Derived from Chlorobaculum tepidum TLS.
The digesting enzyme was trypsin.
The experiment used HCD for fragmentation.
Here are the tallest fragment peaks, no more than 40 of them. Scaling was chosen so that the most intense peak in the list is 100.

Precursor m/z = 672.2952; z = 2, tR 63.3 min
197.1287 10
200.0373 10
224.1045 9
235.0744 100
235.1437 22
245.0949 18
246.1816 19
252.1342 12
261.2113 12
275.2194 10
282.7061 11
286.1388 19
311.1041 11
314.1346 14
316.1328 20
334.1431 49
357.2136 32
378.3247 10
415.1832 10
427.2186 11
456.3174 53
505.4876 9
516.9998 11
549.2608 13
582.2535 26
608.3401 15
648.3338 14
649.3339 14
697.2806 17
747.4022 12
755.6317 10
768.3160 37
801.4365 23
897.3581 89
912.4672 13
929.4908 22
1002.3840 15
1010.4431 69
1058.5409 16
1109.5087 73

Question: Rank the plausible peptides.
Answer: SM(ox)VIEADEYDR, 0.99

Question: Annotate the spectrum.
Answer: 235.0744 (b2) | 316.1328 (b3-H2O) | 334.1431 (b3) | 582.2535 (y4) | 697.2806 (y5) | 768.3160 (y6) | 897.3581 (y7) | 1010.4431 (y8) | 1109.5087 (y9)
Probably co-isolated: ADVEQESEPIVK, charge 2, m/z 672.34; its peaks: 246.1816 (y2) | 286.1388 (b3) | 415.1832 (b4) | 456.3174 (y4) | 801.4365 (y7) | 929.4908 (y8) | 1058.5409 (y9)